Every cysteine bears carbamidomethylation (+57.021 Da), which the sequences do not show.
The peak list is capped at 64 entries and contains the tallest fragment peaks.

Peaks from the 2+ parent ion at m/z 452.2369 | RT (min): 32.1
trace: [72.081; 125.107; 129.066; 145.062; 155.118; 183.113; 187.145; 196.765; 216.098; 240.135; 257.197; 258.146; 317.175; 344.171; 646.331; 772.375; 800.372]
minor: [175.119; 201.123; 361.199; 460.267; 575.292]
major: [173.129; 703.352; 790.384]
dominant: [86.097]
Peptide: LSGADVWR
Confidence: 99%
Modified residues: none | Precursor mass error: -2.0 ppm | Matched intensity: 94% | Bonds covered: 7 of 7 | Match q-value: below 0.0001 | Source protein: Alanine--tRNA ligase (ALA1, A0A8S8ZG11) | Position in protein: 553-560 | Neutral mass: 902.459 Da | Residues the ladder does not order: none
What each peak is: 86.097 [L/I immonium], 703.352 [y6], 790.384 [y7], 173.129 [a2], 460.267 [y3], 201.123 [b2], 575.292 [y4], 175.119 [y1], 361.199 [y2], 646.331 [y5], 344.171 [y2-NH3], 240.135 [b3-H2O], 183.113 [b2-H2O], 772.375 [y7-H2O], 145.062 [internal SG], 72.081 [V immonium], 129.066 [internal GA], 216.098 [internal SGA], 258.146 [b3]

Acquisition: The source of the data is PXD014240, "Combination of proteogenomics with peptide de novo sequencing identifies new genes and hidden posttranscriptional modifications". The sample derives from Sordaria macrospora. Cleaved with trypsin.